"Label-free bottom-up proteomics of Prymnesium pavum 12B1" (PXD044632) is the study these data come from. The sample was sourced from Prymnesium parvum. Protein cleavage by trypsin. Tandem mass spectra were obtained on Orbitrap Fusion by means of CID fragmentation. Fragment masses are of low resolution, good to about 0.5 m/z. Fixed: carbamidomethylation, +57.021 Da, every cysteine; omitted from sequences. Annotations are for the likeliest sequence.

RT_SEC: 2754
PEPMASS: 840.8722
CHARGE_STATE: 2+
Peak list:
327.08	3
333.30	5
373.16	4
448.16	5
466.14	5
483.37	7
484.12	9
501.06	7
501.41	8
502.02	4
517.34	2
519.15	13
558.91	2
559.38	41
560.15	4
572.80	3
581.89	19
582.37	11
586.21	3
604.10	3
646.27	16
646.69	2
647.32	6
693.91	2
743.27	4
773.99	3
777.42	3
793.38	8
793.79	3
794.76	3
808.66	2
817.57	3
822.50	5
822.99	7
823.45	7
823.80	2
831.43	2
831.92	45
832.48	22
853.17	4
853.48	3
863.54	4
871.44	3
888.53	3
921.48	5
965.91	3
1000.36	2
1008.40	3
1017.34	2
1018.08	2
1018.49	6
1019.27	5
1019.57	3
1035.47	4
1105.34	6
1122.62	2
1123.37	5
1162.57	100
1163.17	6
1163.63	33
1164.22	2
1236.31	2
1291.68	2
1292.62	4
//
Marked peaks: 333.30 is y3+; 559.38 is y5+; 646.27 is y6+; 793.38 is y7+; 921.48 is y8+; 1008.40 is y9+; 1162.57 is y11+; 581.89 is y11++; 1291.68 is y12+; 519.15 is b5+; 1035.47 is b10+; 1122.62 is b11+; 373.16 is b4-NH3+; 743.27 is b8-NH3+; 871.44 is b9-NH3+; 1017.34 is b10-H2O+; 1018.49 is b10-NH3+; 831.92 is precursor-H2O++
Leading candidate: QSSSEPGSQFSPEASR
Confidence: firm
Bond coverage: 8 of 15; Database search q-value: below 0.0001; Neutral mass: 1679.730 Da; Residues the ladder does not order: Q1-S4, P6-G7, P12-E13, A14-R16